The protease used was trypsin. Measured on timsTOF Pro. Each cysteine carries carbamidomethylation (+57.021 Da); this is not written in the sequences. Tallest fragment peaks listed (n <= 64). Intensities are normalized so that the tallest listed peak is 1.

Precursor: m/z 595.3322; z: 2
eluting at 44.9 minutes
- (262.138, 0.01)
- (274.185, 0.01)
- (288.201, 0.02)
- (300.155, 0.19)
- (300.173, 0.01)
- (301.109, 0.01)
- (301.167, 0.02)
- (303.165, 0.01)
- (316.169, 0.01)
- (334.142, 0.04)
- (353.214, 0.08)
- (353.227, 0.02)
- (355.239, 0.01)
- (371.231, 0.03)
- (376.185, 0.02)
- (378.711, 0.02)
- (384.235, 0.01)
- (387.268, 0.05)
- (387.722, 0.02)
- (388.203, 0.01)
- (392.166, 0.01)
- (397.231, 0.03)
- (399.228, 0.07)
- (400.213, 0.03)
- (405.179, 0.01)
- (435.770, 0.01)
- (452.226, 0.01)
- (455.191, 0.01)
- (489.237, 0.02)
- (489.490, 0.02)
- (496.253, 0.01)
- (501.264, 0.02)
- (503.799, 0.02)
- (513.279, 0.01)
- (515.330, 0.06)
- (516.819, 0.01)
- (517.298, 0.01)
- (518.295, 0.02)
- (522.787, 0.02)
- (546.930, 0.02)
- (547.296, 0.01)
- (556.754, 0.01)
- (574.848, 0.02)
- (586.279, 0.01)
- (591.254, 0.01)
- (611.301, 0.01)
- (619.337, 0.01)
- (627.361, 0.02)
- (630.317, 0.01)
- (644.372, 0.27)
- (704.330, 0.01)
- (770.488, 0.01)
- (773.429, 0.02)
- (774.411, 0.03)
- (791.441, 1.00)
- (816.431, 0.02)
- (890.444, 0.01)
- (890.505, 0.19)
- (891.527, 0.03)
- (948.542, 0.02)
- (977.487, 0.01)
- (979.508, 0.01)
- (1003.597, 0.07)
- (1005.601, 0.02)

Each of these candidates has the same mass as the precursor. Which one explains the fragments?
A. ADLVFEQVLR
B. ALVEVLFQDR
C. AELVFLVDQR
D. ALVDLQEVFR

The answer is A. b and y ions matched: 9 for A, 0 for B, 0 for C and 2 for D.

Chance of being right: 99%
Ion assignments: 288.20 is y2; 300.16 is b3; 371.23 is a4; 376.19 is int(VFE); 387.27 is y3; 399.23 is b4; 405.18 is int(FEQ); 515.33 is y4; 644.37 is y5; 773.43 is y6-H2O; 774.41 is y6-NH3; 791.44 is y6; 890.51 is y7; 1003.60 is y8